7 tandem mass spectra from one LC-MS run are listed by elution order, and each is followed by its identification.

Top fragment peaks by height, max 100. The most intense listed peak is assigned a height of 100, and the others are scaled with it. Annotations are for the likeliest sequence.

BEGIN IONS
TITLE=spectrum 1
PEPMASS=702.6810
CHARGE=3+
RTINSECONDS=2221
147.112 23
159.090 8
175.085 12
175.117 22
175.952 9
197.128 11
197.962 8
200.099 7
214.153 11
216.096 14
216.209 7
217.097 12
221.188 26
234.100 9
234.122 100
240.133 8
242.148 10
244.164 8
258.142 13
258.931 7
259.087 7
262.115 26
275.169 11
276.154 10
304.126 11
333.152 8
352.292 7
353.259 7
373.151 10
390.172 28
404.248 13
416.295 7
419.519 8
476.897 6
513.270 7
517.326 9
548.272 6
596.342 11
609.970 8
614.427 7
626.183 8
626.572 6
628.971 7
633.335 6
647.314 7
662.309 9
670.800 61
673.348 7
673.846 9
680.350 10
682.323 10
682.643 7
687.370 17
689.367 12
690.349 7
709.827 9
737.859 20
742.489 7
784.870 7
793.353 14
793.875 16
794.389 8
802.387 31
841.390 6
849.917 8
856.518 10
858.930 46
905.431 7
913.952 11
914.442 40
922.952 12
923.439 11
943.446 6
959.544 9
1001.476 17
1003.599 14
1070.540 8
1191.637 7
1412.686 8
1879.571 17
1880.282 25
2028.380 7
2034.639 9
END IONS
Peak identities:
147.11	y1 +K
276.15	y2 +E
404.25	y3 +K
517.33	y4 +L
959.54	y8
673.35	y11(2+) +EEQ
737.86	y12(2+) +E
802.39	y13(2+) +E
858.93	y14(2+) +L
922.95	y15(2+) +Q
262.12	b2 +NF
390.17	b3 +Q
258.14	y2-H2O
793.88	y13-NH3(2+)
849.92	y14-H2O(2+)
913.95	y15-H2O(2+)
914.44	y15-NH3(2+)
373.15	b3-NH3
234.12	a2
673.85	y11(2+) iso1
Best hit: NFQLEEEEQNEAKLKEK (prob. 0.99)
PTMs: none
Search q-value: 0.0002

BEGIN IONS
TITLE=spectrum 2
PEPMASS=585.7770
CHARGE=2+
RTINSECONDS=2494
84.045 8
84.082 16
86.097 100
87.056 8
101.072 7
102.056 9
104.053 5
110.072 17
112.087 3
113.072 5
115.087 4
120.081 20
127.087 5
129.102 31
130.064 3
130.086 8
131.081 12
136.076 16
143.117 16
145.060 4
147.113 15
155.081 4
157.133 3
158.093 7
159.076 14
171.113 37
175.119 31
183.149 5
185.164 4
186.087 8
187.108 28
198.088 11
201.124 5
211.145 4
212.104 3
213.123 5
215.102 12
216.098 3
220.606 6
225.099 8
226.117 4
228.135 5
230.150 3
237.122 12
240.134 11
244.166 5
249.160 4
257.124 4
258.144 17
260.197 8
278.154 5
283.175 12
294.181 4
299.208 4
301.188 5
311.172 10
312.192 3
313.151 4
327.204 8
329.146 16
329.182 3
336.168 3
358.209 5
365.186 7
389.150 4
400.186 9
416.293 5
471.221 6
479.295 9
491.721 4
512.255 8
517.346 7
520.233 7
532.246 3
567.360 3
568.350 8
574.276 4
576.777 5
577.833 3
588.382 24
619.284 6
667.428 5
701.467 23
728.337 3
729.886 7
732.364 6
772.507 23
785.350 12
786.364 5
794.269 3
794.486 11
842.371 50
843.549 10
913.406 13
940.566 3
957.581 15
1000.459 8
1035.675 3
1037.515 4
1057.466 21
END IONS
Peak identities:
147.11	y1 +K
278.15	y2 +M
365.19	y3 +S
512.26	y4 +F
728.34	y6 +TD
785.35	y7 +G
842.37	y8 +G
913.41	y9 +A
1057.47	y11 +GS
171.11	b2 +LG
258.14	b3 +S
329.18	b4 +A
129.10	y1-H2O
130.09	y1-NH3
491.72	y10-H2O(2+)
520.23	y11-H2O(2+)
240.13	b3-H2O
311.17	b4-H2O
143.12	a2
230.15	a3
301.19	a4
576.78	precursor-H2O(2+)
186.09	internal AGG
198.09	internal GSA-H2O
216.10	internal GSA
84.08	imm. K-NH3
86.10	imm. L/I
104.05	imm. M
120.08	imm. F
Best hit: LGSAGGTDFSMK (prob. 0.99)
PTMs: none
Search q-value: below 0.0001

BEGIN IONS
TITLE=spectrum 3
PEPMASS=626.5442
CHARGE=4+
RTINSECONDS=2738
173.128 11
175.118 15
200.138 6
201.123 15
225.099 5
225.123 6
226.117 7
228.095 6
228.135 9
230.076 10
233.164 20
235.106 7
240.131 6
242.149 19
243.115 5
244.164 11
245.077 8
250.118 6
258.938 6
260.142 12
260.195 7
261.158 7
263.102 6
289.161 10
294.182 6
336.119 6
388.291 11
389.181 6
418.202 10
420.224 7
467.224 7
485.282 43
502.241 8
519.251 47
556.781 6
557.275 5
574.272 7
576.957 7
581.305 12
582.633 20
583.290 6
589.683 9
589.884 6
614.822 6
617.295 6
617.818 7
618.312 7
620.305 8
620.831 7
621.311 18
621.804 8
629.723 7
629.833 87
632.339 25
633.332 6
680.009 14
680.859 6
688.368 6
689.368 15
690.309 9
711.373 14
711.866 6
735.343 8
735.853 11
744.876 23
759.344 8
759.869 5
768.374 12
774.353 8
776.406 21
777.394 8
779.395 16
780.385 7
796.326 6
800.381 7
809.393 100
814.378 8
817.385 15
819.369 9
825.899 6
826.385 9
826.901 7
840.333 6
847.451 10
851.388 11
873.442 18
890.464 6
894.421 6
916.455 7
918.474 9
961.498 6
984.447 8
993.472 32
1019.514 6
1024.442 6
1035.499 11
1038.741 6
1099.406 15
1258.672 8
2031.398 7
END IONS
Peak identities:
388.29	y3 +LKK
581.31	y10(2+)
1258.67	y11 +P
629.83	y11(2+)
420.22	y11(3+)
711.37	y12(2+) +Y
768.37	y13(2+) +N
825.90	y14(2+) +D
242.15	b2 +IQ
690.31	b6
620.83	y11-H2O(2+)
621.31	y11-NH3(2+)
759.87	y13-NH3(2+)
817.39	y14-NH3(2+)
225.12	b2-NH3
Best hit: IQFDEGYDNYPGQEKTDDLKK (prob. 0.90)
PTMs: none
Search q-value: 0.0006
Probable second peptide in the scan: HSLEEDEGSDFITENR, 3+, precursor 626.61. Ions: y1 175.12, b2 225.10, y2 289.16, y3 418.20, b4 467.22, y4 519.25, b7 840.33, b10 1099.41

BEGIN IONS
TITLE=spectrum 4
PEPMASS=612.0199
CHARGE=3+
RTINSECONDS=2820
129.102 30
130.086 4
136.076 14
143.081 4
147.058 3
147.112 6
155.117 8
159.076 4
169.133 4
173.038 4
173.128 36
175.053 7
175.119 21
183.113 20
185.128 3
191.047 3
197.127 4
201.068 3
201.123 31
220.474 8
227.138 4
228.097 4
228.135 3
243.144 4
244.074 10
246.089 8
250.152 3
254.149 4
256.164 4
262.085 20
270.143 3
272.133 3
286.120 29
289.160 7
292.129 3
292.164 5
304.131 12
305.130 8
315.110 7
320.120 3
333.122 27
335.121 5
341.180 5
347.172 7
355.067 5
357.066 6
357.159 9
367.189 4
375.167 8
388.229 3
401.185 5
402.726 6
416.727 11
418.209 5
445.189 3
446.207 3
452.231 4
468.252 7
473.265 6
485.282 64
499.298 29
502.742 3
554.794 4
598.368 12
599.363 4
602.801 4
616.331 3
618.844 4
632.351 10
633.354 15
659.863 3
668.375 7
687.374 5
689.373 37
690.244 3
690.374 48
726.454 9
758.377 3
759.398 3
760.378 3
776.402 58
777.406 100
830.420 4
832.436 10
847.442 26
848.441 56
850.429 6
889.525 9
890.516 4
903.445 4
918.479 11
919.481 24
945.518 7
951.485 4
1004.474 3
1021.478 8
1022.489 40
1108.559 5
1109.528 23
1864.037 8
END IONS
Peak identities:
175.12	y1 +R
499.30	y4 +PQV
250.15	y4(2+)
598.37	y5 +V
726.45	y6 +K
889.53	y7 +Y
367.19	b5(2+)
832.44	b6 +V
416.73	b6(2+)
945.52	b7 +I
473.27	b7(2+)
554.79	b8(2+) +Y
618.84	b9(2+) +K
668.38	b10(2+) +V
659.86	b10-NH3(2+)
136.08	imm. Y
Best hit: HYRLYVIYKVPQVR (prob. 0.90)
PTMs: none
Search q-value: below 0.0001

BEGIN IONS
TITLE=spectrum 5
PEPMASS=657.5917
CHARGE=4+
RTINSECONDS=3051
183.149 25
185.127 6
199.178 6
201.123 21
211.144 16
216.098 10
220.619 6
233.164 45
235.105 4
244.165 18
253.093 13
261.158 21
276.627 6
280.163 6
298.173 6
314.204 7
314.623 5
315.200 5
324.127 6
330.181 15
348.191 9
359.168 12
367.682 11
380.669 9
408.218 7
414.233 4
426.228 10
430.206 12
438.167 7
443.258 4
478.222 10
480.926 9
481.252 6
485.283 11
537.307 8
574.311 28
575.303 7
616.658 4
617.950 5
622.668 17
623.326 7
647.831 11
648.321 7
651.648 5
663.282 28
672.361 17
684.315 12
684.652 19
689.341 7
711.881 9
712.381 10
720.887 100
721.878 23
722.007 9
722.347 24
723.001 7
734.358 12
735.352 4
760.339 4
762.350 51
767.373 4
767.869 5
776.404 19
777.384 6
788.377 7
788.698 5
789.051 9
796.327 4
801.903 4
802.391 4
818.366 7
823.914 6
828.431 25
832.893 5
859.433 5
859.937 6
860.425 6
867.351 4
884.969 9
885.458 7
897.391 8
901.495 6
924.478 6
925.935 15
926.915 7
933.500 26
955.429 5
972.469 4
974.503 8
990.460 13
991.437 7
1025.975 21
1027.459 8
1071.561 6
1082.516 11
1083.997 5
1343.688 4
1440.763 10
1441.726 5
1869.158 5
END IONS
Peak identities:
672.36	y11(2+)
1440.76	y12 +P
720.89	y12(2+)
480.93	y12(3+)
828.43	y14(2+) +SQ
884.97	y15(2+) +L
933.50	y16(2+) +P
622.67	y16(3+)
438.17	b5
663.28	b7 +PQ
762.35	b8 +V
430.21	b9(2+) +P
711.88	y12-H2O(2+)
776.40	y13-NH3(2+)
925.94	b18-NH3(2+)
216.10	a3
734.36	a8
280.16	internal PLS-H2O
298.17	internal PLS
324.13	internal GEH
712.38	y12-H2O(2+) iso1
Best hit: GGEHGPQVPLSQPPEDELDRLTKK (prob. 0.90)
PTMs: none
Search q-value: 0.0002

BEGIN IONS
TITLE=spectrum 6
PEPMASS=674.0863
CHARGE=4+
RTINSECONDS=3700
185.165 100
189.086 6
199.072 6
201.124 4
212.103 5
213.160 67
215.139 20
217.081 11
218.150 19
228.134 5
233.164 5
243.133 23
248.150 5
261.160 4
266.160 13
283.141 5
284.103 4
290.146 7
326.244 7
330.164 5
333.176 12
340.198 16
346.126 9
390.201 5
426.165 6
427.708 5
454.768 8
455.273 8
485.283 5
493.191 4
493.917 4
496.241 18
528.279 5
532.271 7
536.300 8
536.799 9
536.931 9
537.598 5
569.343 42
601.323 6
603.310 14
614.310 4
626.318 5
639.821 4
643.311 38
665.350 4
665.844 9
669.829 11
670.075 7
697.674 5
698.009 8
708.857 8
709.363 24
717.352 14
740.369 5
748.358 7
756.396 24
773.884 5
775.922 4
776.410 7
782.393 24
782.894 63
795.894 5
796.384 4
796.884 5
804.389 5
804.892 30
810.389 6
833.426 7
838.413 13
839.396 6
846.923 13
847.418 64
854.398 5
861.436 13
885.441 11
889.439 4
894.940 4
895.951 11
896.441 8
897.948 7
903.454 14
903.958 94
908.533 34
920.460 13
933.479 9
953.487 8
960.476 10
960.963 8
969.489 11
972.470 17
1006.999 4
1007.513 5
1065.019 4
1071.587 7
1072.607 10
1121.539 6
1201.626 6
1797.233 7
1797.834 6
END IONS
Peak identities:
290.15	y2 +DR
532.27	y4 +LE
603.31	y5 +A
717.35	y6 +N
854.40	y7 +H
427.71	y7(2+)
775.92	y13(2+)
833.43	y14(2+) +D
897.95	y15(2+) +E
933.48	y16(2+) +A
1007.00	y17(2+) +F
1121.54	y19(2+) +ND
639.82	y21(4+) +KW
266.16	b2 +HK
920.46	b15(2+)
697.67	b17(3+) +HN
889.44	y15-NH3(2+)
248.15	b2-H2O
847.42	b14-H2O(2+)
669.83	precursor-NH3(4+)
670.08	precursor-NH3(4+) iso1
698.01	b17(3+) iso1
Best hit: HKWNDFAEDSLRVIQHNALEDR (prob. 0.99)
PTMs: none
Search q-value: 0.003
Probable second peptide in the scan: INGKDSIEKEHVEEISELFYDAK, 4+, precursor 674.09. Ions: y2 218.15, b2 228.13, y3 333.18, y4 496.24, b5 528.28, y5 643.31, y6 756.40, y8 972.47

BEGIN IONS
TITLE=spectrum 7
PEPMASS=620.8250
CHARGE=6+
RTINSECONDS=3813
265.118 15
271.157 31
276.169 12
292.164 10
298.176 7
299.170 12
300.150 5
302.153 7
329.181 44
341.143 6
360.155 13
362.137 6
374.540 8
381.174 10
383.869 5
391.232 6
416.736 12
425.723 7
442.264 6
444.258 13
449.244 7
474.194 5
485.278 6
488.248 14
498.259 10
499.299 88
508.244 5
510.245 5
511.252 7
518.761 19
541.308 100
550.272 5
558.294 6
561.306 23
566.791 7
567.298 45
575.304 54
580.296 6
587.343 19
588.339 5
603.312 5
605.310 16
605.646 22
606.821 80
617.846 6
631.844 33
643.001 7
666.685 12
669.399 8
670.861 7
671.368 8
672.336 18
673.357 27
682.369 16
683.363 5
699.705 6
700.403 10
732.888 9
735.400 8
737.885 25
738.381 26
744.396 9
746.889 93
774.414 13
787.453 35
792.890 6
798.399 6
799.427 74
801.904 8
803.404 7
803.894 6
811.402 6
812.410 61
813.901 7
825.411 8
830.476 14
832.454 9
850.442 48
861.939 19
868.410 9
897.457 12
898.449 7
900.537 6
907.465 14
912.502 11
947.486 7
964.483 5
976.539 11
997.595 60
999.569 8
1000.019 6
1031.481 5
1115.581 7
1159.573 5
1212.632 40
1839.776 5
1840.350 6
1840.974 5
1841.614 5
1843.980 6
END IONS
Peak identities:
276.17	y2 +TR
444.26	y4 +PA
541.31	y5 +P
271.16	y5(2+)
669.40	y6 +K
832.45	y7 +Y
416.74	y7(2+)
947.49	y8 +D
1115.58	y10 +PA
558.29	y10(2+)
1212.63	y11 +P
606.82	y11(2+)
670.86	y12(2+) +K
744.40	y13(2+) +F
801.90	y14(2+) +D
850.44	y15(2+) +P
567.30	y15(3+)
907.47	y16(2+) +N
605.31	y16(3+)
643.00	y17(3+) +L
666.69	y18(3+) +A
699.71	y19(3+) +V
518.76	b8(2+)
575.30	b9(2+) +L
383.87	b9(3+)
631.84	b10(2+) +I
682.37	b11(2+) +T
746.89	b12(2+) +E
498.26	b12(3+)
812.41	b13(2+) +M
861.94	b14(2+) +V
897.46	b15(2+) +A
735.40	y13-H2O(2+)
898.45	y16-H2O(2+)
510.25	b8-NH3(2+)
566.79	b9-NH3(2+)
673.36	b11-H2O(2+)
737.89	b12-H2O(2+)
738.38	b12-NH3(2+)
803.40	b13-H2O(2+)
803.89	b13-NH3(2+)
292.16	internal YK
299.17	internal ALN
302.15	internal MVA
360.16	internal EMV
362.14	internal TEM
381.17	internal PPAD
442.26	internal NLIT
474.19	internal NPDF
488.25	internal PDFK
672.34	internal PPADYK
605.65	y16(3+) iso1
671.37	y12(2+) iso1
Best hit: KLEEERHNLITEMVALNPDFKPPADYKPPATR (prob. 0.99)
PTMs: none
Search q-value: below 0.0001
Probable second peptide in the scan: NEPLSLPELTK, 2+, precursor 620.84. Ions: b3 341.14, y7 787.45, y8 900.54, y9 997.60

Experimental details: Sample species: Homo sapiens. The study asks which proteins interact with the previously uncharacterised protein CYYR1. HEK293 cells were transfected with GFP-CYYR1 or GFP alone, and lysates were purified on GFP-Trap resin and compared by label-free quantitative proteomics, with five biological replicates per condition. The sample: strain: HEK293; material: cell lysate; extract: GFP-Trap affinity pull-down. Enzymatic digestion was performed using trypsin. Which instrument and fragmentation? Q Exactive HF-X and HCD.